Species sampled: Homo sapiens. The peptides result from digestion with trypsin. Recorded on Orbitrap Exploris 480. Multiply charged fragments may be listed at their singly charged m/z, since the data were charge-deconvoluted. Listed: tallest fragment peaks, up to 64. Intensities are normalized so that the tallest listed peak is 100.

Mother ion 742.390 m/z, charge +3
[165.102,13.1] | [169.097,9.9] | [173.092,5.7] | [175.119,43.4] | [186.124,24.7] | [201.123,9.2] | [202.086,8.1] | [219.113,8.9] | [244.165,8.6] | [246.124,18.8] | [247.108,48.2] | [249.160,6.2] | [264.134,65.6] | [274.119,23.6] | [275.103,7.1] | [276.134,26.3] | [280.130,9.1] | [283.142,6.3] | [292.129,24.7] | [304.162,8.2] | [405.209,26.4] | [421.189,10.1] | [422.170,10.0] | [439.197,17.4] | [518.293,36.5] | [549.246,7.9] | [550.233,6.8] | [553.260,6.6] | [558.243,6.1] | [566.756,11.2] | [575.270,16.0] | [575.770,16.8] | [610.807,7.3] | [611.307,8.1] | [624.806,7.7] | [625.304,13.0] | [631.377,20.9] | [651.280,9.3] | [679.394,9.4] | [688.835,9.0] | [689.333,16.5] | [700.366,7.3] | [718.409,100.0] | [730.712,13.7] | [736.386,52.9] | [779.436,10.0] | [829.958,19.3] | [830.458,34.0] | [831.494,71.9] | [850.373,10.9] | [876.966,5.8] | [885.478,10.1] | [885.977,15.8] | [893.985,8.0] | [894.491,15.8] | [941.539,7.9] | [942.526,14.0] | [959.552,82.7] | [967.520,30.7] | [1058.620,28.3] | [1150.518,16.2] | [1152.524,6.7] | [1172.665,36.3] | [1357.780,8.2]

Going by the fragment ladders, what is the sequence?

The uncharged mass of the precursor at m/z 742.390 (3+) is 2224.148 Da.

y series, read from the C-terminus, beginning at water plus a proton (19.018):
y1 175.119: +156.101 = R
y2 304.162: +129.043 = E
y3 405.209: +101.047 = T
y4 518.293: +113.084 = L/I
y5 631.377: +113.084 = L/I
y6 718.409: +87.032 = S
y7 831.494: +113.085 = L/I
y8 959.552: +128.058 = Q
y9 1058.620: +99.068 = V
y10 1172.665: +114.045 = N
y11 1357.780: +185.115 = K(+57.02)
Remainder from the last y ion to MH+: 867.38 = a gap, left open

The b ladder begins at 1.007 (a proton) and is read from the N-terminus:
b2 292.129: +291.122 = possibly Q + Y (order not shown)
b3 439.197: +147.068 = F

Given the precursor mass, the b ion at 439.197 and the y ion at 1357.780 break bonds that are 429.19 apart: a gap, left open

So far the sequence reads (291.122 Da)F(429.19 Da)K(+57.02)NVQLSLLTER, with masses in place of the unread parts. Read L as L or I.

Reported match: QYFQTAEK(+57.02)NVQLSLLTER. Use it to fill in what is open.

- QY: calculated 291.122, observed 291.122
- QTAE: calculated 429.186, observed 429.19
Total: 2224.149 Da calculated, 2224.148 Da from the precursor.

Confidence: 90%
Peak labels:
- internal TA, 173.092
- y1, 175.119
- internal LS, 201.123
- a2, 264.134
- b2-H2O, 274.119
- b2-NH3, 275.103
- internal FQ, 276.134
- b2, 292.129
- y2, 304.162
- y3, 405.209
- b3-H2O, 421.189
- b3-NH3, 422.170
- b3, 439.197
- y4, 518.293
- b4-H2O, 549.246
- b4-NH3, 550.233
- b9-H2O^2, 575.270
- b9-H2O^2 iso1, 575.770
- b10-H2O^2, 624.806
- y5, 631.377
- b5-NH3, 651.280
- y11^2, 679.394
- b11-H2O^2, 688.835
- y6, 718.409
- precursor-H2O^3, 736.386
- y13^2, 779.436
- y14^2, 829.958
- y14^2 iso1, 830.458
- y7, 831.494
- b7-H2O, 850.373
- y15-NH3^2, 885.478
- y15-NH3^2 iso1, 885.977
- y15^2, 893.985
- y15^2 iso1, 894.491
- y8-H2O, 941.539
- y8-NH3, 942.526
- y8, 959.552
- y16^2, 967.520
- y9, 1058.620
- b9-NH3, 1150.518
- y10, 1172.665
- y11, 1357.780